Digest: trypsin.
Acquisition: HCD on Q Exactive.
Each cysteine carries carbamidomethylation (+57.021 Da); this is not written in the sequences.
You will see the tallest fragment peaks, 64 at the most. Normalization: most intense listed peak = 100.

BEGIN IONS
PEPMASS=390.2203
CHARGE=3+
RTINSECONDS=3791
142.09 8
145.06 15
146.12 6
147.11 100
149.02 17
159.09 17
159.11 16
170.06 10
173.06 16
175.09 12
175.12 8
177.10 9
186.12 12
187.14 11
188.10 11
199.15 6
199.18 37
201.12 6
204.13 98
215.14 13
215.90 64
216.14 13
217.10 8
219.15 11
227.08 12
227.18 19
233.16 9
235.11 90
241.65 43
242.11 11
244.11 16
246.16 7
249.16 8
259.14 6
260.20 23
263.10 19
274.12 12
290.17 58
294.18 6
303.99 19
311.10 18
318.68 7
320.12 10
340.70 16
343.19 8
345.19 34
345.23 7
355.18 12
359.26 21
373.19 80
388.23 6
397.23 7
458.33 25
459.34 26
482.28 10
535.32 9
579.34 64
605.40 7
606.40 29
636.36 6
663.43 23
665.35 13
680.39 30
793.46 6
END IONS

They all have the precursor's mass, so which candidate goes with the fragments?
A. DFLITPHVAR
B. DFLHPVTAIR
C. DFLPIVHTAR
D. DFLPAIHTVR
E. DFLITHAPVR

Choice A, DFLITPHVAR. For the b and y ions, the match counts are 11 for A, 4 for B, 5 for C, 4 for D and 9 for E.

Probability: 99%
Identified fragments: y1 +R at 175.12 | y2 +A at 246.16 | y4 +HV at 482.28 | y4++ at 241.65 | y5 +P at 579.34 | y5++ at 290.17 | y6 +T at 680.39 | y6++ at 340.70 | y7 +I at 793.46 | y7++ at 397.23 | b2 +DF at 263.10 | y7-H2O++ at 388.23 | a2 at 235.11